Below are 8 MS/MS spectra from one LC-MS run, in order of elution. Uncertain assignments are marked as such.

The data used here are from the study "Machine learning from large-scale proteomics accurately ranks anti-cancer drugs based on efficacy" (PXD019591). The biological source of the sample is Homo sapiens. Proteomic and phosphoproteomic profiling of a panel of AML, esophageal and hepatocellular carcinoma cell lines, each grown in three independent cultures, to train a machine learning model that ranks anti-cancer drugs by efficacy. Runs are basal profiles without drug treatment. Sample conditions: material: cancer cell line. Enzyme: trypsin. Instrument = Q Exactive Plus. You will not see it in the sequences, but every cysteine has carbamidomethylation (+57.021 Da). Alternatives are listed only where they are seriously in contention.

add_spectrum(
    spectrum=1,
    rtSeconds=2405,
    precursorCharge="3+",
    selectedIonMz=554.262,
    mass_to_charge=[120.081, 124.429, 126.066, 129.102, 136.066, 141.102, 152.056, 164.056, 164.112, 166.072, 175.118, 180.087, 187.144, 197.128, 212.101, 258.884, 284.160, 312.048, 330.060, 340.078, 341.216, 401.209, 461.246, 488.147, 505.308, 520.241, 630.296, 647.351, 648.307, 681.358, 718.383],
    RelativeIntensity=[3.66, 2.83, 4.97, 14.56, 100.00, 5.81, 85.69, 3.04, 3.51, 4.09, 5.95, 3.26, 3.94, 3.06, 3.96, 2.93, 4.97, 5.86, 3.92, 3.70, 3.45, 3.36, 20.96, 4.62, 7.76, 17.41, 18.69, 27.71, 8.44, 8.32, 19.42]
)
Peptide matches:
1. GPSPSPVGS[Phospho]PASVAQSR: outside chance, 35%
2. GPSPS[Phospho]PVGSPASVAQSR: outside chance, 25%
3. GPS[Phospho]PSPVGSPASVAQSR: outside chance, 25%
The peaks do not settle the modification site.
Protein's organism: Homo sapiens; Precursor neutral mass: 1659.764 Da
Fragment matches for the leading candidate:
| m/z | ion |
|---|---|
| 175.118 | y1 |
| 284.160 | int SPV |
| 461.246 | y4 |
| 647.351 | y6 |
| 718.383 | y7 |

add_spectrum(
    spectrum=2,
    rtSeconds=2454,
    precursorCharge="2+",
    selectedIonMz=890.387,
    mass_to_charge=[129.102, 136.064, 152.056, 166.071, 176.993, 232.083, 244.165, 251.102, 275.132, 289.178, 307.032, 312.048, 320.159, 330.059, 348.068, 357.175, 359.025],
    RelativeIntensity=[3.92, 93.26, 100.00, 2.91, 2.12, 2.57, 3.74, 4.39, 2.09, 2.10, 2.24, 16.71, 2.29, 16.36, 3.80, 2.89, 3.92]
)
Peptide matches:
1. GVYSSTNELTTDST[Phospho]PK: outside chance, 25%
2. GVYSSTNELTTDS[Phospho]TPK: outside chance, 15%
3. GVYSSTNELTT[Phospho]DSTPK: outside chance, 5%
4. GVYSSTNELT[Phospho]TDSTPK: outside chance, 5%
The peaks do not settle the modification site.
Precursor neutral mass: 1778.759 Da
Fragment matches for the leading candidate:
| m/z | ion |
|---|---|
| 129.102 | a2 |
| 244.165 | y2 |
| 320.159 | b3 |

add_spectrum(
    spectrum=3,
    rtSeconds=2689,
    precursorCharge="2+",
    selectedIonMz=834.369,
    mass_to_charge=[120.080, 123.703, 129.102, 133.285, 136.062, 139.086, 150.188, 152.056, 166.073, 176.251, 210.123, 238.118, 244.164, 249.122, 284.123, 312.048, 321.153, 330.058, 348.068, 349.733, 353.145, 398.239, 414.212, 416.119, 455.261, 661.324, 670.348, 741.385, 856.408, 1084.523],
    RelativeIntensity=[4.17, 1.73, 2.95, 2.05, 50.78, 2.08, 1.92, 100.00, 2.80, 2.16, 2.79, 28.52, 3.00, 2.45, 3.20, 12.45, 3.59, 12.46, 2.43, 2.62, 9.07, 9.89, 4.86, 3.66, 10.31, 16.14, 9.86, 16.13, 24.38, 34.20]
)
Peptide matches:
1. FTS[Phospho]PADLDASGAGPGPK: secure, 99%
Explained intensity: 37%; Cleavages seen: 9 of 16; Protein's organism: Homo sapiens; Precursor neutral mass: 1666.723 Da; Order taken from the database: F1-T2, P4-A5, D6-L7, S10-A12, P14-G15, P16-K17
Fragment matches:
| m/z | ion |
|---|---|
| 120.080 | imm F |
| 129.102 | y1-H2O |
| 244.164 | y2 |
| 249.122 | b2 |
| 284.123 | int PAD |
| 398.239 | y4 |
| 416.119 | b3 |
| 455.261 | y5 |
| 661.324 | y15-H3PO4^2 |
| 670.348 | y8 |
| 741.385 | y9 |
| 856.408 | y10 |
| 1084.523 | y12 |

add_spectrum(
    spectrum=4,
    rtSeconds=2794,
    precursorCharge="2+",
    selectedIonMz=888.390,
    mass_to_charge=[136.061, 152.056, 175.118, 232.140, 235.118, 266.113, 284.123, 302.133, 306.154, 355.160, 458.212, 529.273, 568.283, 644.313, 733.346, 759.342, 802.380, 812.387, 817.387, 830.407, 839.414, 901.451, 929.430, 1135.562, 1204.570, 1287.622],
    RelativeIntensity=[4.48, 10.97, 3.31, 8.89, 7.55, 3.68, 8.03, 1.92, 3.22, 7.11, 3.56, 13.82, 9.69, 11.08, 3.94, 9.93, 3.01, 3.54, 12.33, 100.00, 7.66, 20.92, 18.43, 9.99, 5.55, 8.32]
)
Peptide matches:
1. [Acetyl]-ATSATS[Phospho]PHAPGFPAEGR: probable, 95%
Explained intensity: 65%; Cleavages seen: 7 of 16; Protein's organism: Homo sapiens; Precursor neutral mass: 1774.765 Da; Order taken from the database: A1-S3, A4-S6, P7-H8, P10-F12, P13-E15
Fragment matches:
| m/z | ion |
|---|---|
| 175.118 | y1 |
| 232.140 | y2 |
| 235.118 | int PH |
| 284.123 | b3-H2O |
| 302.133 | b3 |
| 306.154 | int PHA |
| 355.160 | b4-H2O |
| 529.273 | y5 |
| 568.283 | y11^2 |
| 830.407 | y8 |
| 901.451 | y9 |
| 1135.562 | y11 |

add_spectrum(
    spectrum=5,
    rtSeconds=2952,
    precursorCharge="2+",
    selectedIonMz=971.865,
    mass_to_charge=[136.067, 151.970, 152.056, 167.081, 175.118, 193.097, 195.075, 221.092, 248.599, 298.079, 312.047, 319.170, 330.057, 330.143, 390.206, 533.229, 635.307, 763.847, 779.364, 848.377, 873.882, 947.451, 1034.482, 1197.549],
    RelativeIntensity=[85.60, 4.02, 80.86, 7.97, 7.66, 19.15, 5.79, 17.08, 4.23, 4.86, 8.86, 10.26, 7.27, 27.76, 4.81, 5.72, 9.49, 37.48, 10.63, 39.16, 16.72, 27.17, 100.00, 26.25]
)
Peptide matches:
1. GYYS[Phospho]PYSVS[Phospho]GSGSTAGSR: favoured, 80%
2. GYY[Phospho]SPYSVS[Phospho]GSGSTAGSR: outside chance, 10%
3. GYYS[Phospho]PYSVSGS[Phospho]GSTAGSR: outside chance, 5%
The peaks do not settle the modification site.
Protein's organism: Homo sapiens; Precursor neutral mass: 1941.715 Da
Fragment matches for the leading candidate:
| m/z | ion |
|---|---|
| 175.118 | y1 |
| 193.097 | a2 |
| 221.092 | b2 |
| 319.170 | y3 |
| 390.206 | y4 |
| 635.307 | y7 |
| 779.364 | y9 |
| 848.377 | y10-H3PO4 |
| 947.451 | y11-H3PO4 |
| 1034.482 | y12-H3PO4 |
| 1197.549 | y13-H3PO4 |

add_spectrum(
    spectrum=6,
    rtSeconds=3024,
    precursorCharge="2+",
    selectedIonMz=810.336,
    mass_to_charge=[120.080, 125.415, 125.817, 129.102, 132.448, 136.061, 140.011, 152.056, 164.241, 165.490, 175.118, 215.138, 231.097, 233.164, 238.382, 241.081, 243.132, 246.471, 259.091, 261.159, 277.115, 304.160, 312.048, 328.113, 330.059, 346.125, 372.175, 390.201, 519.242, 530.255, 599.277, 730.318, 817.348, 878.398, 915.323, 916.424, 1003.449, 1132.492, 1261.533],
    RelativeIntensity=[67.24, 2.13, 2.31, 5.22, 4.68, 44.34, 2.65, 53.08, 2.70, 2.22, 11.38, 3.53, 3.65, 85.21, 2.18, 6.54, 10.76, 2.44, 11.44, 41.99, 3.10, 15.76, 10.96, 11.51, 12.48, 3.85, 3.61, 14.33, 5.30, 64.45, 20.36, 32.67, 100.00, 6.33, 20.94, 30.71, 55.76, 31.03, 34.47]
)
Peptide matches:
1. FLEESVSMS[Phospho]PEER: secure, 99%
Explained intensity: 78%; Cleavages seen: 7 of 12; Protein's organism: Homo sapiens; Precursor neutral mass: 1618.657 Da; Order taken from the database: F1-L2, S5-V6, S7-S9, P10-E11
Fragment matches:
| m/z | ion |
|---|---|
| 120.080 | imm F |
| 175.118 | y1 |
| 215.138 | int LE-CO |
| 231.097 | int EE-CO |
| 233.164 | a2 |
| 241.081 | int EE-H2O |
| 243.132 | int LE |
| 259.091 | int EE |
| 261.159 | b2 |
| 304.160 | y2 |
| 328.113 | int EES-H2O |
| 346.125 | int EES |
| 372.175 | int LEE |
| 390.201 | b3 |
| 519.242 | b4 |
| 530.255 | y4 |
| 599.277 | y5-H3PO4 |
| 730.318 | y6-H3PO4 |
| 817.348 | y7-H3PO4 |
| 915.323 | y7 |
| 1003.449 | y9-H3PO4 |
| 1132.492 | y10-H3PO4 |
| 1261.533 | y11-H3PO4 |

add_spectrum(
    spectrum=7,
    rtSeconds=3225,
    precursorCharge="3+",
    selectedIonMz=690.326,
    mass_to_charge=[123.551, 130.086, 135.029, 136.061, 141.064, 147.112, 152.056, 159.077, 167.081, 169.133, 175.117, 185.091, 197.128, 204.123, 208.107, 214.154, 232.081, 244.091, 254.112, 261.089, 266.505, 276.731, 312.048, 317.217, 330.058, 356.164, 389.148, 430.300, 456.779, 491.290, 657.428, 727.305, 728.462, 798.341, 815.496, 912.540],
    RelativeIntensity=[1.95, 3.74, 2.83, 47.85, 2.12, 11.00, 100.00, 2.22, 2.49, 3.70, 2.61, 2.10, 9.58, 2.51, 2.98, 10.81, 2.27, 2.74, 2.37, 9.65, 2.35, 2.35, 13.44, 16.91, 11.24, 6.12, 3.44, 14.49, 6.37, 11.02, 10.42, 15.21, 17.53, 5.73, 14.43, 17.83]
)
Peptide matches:
1. QLMEQDASSS[Phospho]PSAQVIGLK: favoured, 75%
2. QLMEQDASS[Phospho]SPSAQVIGLK: outside chance, 10%
3. QLMEQDAS[Phospho]SSPSAQVIGLK: outside chance, 5%
The peaks do not settle the modification site.
Protein's organism: Homo sapiens; Precursor neutral mass: 2067.956 Da
Fragment matches for the leading candidate:
| m/z | ion |
|---|---|
| 130.086 | y1-NH3 |
| 141.064 | int AS-H2O |
| 147.112 | y1 |
| 159.077 | int AS |
| 167.081 | int PS-H2O |
| 185.091 | int PS |
| 214.154 | a2 |
| 244.091 | int QD |
| 261.089 | int ME |
| 317.217 | y3 |
| 356.164 | b3-NH3 |
| 389.148 | int MEQ |
| 430.300 | y4 |
| 456.779 | y9^2 |
| 491.290 | y10-H3PO4^2 |
| 657.428 | y6 |
| 727.305 | b6-H2O |
| 728.462 | y7 |
| 798.341 | b7-H2O |
| 815.496 | y8 |
| 912.540 | y9 |

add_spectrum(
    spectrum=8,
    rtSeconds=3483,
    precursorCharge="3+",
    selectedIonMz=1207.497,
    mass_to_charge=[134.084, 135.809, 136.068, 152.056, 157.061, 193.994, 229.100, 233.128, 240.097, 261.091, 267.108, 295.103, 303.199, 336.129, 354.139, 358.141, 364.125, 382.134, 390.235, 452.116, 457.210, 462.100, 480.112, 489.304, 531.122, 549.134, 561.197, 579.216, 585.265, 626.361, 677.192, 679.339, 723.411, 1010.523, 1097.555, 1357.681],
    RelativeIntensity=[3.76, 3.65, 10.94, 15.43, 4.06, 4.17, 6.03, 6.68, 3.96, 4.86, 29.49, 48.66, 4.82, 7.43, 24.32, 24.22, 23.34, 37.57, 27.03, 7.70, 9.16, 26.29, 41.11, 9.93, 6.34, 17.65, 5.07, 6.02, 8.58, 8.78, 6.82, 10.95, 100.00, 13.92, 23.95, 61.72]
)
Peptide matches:
1. [Gln->pyro-Glu]-QGS[Phospho]GSSQPMEVQEGYGFGSGDDPYSSAEPHVSGVK: probable, 90%
Explained intensity: 76%; Cleavages seen: 9 of 34; Protein's organism: Homo sapiens; Precursor neutral mass: 3619.469 Da; Order taken from the database: Q1-S5, S6-D22, P23-Y24, S26-E28, G33-K35
Fragment matches:
| m/z | ion |
|---|---|
| 229.100 | int PM |
| 261.091 | int ME |
| 295.103 | b4-H3PO4 |
| 303.199 | y3 |
| 358.141 | int PME |
| 382.134 | b5-H3PO4 |
| 390.235 | y4 |
| 452.116 | a5 |
| 457.210 | int PMEV |
| 462.100 | b5-H2O |
| 480.112 | b5 |
| 489.304 | y5 |
| 549.134 | b6-H2O |
| 585.265 | int PMEVQ |
| 626.361 | y6 |
| 677.192 | b7-H2O |
| 679.339 | y13^2 |
| 723.411 | y7 |
| 1010.523 | y10 |
| 1097.555 | y11 |
| 1357.681 | y13 |